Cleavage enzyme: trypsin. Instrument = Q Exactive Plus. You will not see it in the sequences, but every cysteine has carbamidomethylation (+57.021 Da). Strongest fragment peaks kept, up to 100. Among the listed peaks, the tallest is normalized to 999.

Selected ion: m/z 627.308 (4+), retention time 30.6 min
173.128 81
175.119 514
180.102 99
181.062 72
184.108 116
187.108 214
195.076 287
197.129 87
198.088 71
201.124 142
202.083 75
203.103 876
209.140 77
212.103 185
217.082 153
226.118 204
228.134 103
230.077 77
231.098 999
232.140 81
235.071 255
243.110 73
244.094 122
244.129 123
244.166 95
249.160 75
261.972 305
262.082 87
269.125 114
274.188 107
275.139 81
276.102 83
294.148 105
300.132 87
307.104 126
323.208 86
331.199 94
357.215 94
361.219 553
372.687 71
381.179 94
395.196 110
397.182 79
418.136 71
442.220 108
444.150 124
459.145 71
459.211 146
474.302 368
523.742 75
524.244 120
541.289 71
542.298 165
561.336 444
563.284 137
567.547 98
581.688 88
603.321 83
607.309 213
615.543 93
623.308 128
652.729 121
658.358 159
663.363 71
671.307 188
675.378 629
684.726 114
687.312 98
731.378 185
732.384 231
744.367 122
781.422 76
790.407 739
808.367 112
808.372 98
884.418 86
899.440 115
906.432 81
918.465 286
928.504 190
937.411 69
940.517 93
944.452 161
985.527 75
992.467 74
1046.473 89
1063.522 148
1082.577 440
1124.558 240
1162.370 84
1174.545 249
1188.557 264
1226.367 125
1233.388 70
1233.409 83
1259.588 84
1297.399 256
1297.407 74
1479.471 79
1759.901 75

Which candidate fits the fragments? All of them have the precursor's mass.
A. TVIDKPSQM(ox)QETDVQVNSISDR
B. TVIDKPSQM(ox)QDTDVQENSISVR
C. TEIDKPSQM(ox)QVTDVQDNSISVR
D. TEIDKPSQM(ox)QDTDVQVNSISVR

TEIDKPSQM(ox)QVTDVQDNSISVR (C).

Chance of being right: 99%
Peak labels:
175.119 y1
203.103 a2
231.098 b2
274.188 y2
357.215 int(IDK)
361.219 y3
459.211 b4
474.302 y4
523.742 b9++
561.336 y5
658.358 y6-NH3
675.378 y6
687.312 int(PSQM(ox)QV)
790.407 y7
899.440 b8
918.465 y8
1046.473 b9
1174.545 b10